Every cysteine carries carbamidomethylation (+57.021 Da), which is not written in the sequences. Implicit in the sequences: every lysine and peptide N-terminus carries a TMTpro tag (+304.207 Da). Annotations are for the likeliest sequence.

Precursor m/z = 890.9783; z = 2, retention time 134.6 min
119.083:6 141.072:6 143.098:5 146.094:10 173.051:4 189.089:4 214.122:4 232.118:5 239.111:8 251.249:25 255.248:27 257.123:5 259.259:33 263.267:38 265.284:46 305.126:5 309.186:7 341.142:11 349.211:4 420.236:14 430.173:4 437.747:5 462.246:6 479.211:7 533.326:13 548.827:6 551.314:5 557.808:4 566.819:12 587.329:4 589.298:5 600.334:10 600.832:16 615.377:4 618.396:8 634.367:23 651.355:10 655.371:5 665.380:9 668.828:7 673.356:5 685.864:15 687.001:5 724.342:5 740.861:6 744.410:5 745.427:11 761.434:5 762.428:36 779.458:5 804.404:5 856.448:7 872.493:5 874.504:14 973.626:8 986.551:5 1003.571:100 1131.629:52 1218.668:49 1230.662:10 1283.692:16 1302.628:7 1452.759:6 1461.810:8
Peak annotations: y4 462.246; b1 420.236; b2 533.326; b3 634.367; b4 762.428; b6 1003.571; b7 1131.629; b8 1218.668; b4-H2O 744.410; b5-H2O 872.493; b6-NH3 986.551
Top hit: DITQQLQSTCVAL (confidence 99%)
Calculated mass: 1779.9361 Da
Explained intensity: 38%
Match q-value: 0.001
Cleavage: one end was not made by the enzyme
Order not fixed by the main ion series: Q5-L6, C10-L13

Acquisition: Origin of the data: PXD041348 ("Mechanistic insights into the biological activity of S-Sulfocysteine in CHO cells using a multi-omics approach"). The sample is from Cricetulus griseus. Sample details: run type: fraction series; strain: CHO-K1 GS; material: cells; extract: tryptic peptides, high pH reversed-phase fraction; fraction: fraction 2. The digest was prepared with trypsin. For these measurements the instrument was timsTOF Pro.